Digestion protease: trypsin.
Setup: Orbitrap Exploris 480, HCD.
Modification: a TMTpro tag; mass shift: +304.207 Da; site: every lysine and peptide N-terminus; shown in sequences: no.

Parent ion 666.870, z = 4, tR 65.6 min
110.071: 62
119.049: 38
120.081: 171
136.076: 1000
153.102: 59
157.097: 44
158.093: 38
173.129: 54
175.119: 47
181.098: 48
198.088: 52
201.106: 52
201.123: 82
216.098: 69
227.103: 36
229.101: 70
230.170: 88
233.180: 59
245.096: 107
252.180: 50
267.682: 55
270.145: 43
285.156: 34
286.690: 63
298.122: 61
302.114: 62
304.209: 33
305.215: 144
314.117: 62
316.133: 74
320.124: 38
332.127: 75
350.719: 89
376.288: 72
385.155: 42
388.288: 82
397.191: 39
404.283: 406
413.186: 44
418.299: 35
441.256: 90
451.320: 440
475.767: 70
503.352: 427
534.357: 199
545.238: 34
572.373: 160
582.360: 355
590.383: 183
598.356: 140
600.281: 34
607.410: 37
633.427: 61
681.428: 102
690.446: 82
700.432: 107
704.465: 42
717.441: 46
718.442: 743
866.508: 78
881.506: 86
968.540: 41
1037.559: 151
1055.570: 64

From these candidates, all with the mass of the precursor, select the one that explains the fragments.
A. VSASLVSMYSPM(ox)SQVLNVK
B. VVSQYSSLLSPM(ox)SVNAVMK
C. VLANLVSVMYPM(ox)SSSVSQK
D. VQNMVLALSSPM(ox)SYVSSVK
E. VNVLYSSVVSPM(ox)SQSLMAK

B, i.e. VVSQYSSLLSPM(ox)SVNAVMK. Matched ions (b and y): 2 for A, 11 for B, 2 for C, 2 for D and 2 for E.

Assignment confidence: 0.99
Assigned peaks: 136.076 imm Y, 173.129 internal-SL-28, 198.088 internal-SQ-18, 201.123 internal-SL, 216.098 internal-SQ, 245.096 internal-PM(ox), 285.156 internal-VNA, 305.215 intact tag, 314.117 internal-SPM(ox)-18, 332.127 internal-SPM(ox), 376.288 a1, 404.283 b1, 451.320 y1, 503.352 b2, 545.238 internal-PM(ox)SVN, 572.373 b3-18, 582.360 y2, 590.383 b3, 681.428 y3, 690.446 a4, 700.432 b4-18, 718.442 b4, 866.508 y5, 881.506 b5, 968.540 b6, 1037.559 b7-18, 1055.570 b7